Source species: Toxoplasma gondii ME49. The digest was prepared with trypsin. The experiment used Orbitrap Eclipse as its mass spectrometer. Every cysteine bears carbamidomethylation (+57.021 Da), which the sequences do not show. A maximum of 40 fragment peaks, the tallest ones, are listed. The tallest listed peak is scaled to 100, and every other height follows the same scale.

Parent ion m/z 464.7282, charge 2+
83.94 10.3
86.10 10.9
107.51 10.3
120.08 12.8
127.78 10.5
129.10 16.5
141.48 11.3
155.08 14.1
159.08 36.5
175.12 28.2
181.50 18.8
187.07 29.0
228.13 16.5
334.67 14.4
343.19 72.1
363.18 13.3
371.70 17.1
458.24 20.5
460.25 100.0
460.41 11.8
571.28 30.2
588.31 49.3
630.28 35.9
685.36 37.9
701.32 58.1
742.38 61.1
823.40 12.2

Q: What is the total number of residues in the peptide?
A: Peptide length = 9 residues.

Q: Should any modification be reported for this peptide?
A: None.

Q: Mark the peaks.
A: internal-GP at 155.08, a2 at 159.08, y1 at 175.12, b2 at 187.07, y6-NH3 2+ at 334.67, y6 2+ at 343.19, y7-NH3 2+ at 363.18, y7 2+ at 371.70, y4 at 460.25, y5-NH3 at 571.28, y5 at 588.31, y6 at 685.36, y7 at 742.38

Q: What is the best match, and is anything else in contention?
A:
1. DAGPQGVER, probability 99%
Looks chimeric with: AGVAGDDAPR (2+), giving b3 at 228.13, y4 at 458.24, y6 at 630.28, y7 at 701.32